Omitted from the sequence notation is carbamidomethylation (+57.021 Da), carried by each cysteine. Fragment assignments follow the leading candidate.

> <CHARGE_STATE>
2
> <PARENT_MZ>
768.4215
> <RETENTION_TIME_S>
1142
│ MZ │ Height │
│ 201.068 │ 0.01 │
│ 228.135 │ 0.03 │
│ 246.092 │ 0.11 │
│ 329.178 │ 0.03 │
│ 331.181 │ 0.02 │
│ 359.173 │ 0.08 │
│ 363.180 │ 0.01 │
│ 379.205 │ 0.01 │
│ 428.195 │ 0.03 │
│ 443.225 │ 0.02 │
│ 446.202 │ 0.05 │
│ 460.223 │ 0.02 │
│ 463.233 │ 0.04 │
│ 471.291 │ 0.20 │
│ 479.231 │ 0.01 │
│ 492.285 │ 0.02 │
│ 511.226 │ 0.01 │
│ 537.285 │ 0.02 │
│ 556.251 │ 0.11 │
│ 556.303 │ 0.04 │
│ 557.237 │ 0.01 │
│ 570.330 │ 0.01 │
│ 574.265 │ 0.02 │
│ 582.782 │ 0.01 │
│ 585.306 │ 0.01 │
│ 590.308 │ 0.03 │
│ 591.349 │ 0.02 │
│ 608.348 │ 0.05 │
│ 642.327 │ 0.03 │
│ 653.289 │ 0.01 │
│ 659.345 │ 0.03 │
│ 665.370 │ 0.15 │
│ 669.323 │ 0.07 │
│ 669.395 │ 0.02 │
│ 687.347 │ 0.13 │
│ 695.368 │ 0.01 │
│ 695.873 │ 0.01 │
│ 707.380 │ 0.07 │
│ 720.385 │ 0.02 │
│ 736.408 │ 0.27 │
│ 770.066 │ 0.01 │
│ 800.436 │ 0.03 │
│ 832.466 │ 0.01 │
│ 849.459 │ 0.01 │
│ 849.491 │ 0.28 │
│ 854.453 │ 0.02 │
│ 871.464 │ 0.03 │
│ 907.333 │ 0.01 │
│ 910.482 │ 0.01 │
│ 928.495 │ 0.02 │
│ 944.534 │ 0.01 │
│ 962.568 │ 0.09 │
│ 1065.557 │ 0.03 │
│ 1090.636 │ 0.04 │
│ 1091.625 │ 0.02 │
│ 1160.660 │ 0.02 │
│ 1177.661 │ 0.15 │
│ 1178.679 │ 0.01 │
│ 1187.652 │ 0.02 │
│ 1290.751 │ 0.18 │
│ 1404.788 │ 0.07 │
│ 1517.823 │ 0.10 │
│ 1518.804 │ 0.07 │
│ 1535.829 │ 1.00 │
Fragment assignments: 228.135: internal NI | 246.092: b2 | 329.178: internal ISQ | 331.181: a3 | 359.173: b3 | 379.205: internal IAGH | 428.195: b4-H2O | 443.225: internal NISQ | 446.202: b4 | 471.291: y4 | 556.251: b5-H2O | 557.237: b5-NH3 | 574.265: b5 | 608.348: y5 | 665.370: y6 | 687.347: b6 | 695.368: b13++ | 695.873: b13++ iso1 | 736.408: y7 | 800.436: b7 | 832.466: y8-NH3 | 849.491: y8 | 854.453: b8-NH3 | 871.464: b8 | 910.482: b9-H2O | 928.495: b9 | 962.568: y9 | 1065.557: b10 | 1090.636: y10 | 1177.661: y11 | 1290.751: y12 | 1404.788: y13 | 1535.829: prec
Proposed sequence: MNISQLIAGHPNLK
How sure: 0.99
Lower-ranked matches: nothing close
Mods: none | Chemical formula: C67H114N20O19S | Theoretical neutral mass: 1534.8290 Da | Error: -0.3 ppm | Matched intensity: 80% | Cleavages seen: 11 of 13 | Protein match: Methionyl-tRNA formyltransferase (fmt, B2UQR9) | Position in protein: 295-308 | Measured neutral mass: 1534.828 Da

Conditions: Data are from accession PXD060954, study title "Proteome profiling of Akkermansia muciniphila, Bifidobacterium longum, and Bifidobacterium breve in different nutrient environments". In terms of species, the sample is from Akkermansia muciniphila ATCC BAA-835. The sample: strain: ATCC BAA-835; treatment: monoculture; medium: BHI base medium; material: cell pellet; time: 24 h. The digesting enzyme was trypsin. Tandem mass spectra were obtained on timsTOF Pro.